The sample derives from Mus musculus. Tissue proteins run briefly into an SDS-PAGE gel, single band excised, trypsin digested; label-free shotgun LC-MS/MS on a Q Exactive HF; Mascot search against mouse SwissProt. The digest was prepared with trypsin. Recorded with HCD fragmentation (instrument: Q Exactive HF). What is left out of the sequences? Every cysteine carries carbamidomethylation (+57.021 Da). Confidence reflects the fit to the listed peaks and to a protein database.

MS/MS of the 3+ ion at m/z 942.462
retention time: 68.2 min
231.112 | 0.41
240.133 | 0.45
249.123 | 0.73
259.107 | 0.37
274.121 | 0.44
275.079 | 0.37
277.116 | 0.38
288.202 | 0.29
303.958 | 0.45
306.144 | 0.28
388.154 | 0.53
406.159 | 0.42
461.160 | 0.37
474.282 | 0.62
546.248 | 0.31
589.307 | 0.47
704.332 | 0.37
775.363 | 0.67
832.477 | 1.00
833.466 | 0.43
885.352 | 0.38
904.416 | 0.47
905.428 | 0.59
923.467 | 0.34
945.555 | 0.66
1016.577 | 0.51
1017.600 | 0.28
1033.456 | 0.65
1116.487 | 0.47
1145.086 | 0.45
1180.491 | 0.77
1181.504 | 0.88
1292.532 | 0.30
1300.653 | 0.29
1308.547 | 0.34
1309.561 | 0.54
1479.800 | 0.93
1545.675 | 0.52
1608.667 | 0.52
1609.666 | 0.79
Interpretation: EFEMSN(+0.98)LQSKIEDEQALGMQLQKK, probability 50%; else EFEMSNLQ(+0.98)SKIEDEQALGMQLQKK, probability 20%; else EFEMSNLQSKIEDEQ(+0.98)ALGMQLQKK, probability 15%
Too few site-determining ions to place the modification firmly.
Precursor neutral mass: 2824.364 Da
Peak identities (best match): y7+ at 832.477, a2+ at 249.123, y8+ at 945.555, b3-H2O+ at 388.154, y9+ at 1016.577, y20++ at 1145.086, b3+ at 406.159, b2+ at 277.116, b2-H2O+ at 259.107